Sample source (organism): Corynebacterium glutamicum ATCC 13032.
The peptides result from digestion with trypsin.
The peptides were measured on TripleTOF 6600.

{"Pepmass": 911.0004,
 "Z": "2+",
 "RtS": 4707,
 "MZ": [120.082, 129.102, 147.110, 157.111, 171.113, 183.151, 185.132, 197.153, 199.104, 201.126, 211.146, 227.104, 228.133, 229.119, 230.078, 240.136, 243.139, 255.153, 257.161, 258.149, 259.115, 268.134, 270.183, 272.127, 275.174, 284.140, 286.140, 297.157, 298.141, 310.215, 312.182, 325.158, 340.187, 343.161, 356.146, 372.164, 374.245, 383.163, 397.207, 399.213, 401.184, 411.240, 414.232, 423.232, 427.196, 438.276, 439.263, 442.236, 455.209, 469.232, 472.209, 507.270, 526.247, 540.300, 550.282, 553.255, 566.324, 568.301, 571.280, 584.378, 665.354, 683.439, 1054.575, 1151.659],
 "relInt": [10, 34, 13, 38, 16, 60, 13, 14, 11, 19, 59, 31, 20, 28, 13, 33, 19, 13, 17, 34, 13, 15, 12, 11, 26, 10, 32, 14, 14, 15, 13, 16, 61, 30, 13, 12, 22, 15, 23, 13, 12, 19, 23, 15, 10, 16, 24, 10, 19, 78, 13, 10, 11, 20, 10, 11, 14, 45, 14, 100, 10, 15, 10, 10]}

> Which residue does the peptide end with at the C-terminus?
K, that is, lysine.

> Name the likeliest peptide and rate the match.
GDLGVEVPLEEVPLVQK
Confidence in the match: 0.99

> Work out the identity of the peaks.
y1-H2O 129.102 | y1 147.110 | y2-H2O 257.161 | a3 258.149 | b3-H2O 268.134 | internal LGV 270.183 | y2 275.174 | b3 286.140 | internal VPL 310.215 | internal PLE 340.187 | b4 343.161 | y3 374.245 | b5 442.236 | internal PLEE 469.232 | b6-H2O 553.255 | internal PLEEV 568.301 | b6 571.280 | y5 584.378 | internal PLEEVP 665.354 | y6 683.439 | y10 1151.659